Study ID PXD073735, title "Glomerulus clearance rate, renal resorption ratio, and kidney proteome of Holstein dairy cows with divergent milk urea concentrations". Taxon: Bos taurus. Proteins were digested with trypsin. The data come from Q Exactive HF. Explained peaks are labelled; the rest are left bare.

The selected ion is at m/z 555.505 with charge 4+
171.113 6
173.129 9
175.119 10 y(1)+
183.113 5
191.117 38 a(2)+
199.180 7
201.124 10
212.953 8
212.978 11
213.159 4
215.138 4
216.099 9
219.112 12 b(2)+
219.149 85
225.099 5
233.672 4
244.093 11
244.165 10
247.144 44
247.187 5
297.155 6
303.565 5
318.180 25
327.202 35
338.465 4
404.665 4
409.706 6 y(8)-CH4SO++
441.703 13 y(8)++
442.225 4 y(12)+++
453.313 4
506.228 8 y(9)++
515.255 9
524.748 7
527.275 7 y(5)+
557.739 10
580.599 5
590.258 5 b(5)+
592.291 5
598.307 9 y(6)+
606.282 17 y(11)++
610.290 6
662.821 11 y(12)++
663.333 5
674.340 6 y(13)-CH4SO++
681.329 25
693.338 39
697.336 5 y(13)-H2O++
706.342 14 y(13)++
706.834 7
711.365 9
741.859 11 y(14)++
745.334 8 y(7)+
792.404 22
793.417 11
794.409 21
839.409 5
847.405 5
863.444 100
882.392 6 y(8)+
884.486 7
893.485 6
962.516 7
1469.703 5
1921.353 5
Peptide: AFDQQM[Oxidation]ASLVTEHM[Oxidation]AGHGTR (99%)
Matched intensity: 23%
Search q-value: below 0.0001
Taxon: Bos taurus
Stretches of unproven order: A1-F2, D3-Q5, V10-T11, G16-T19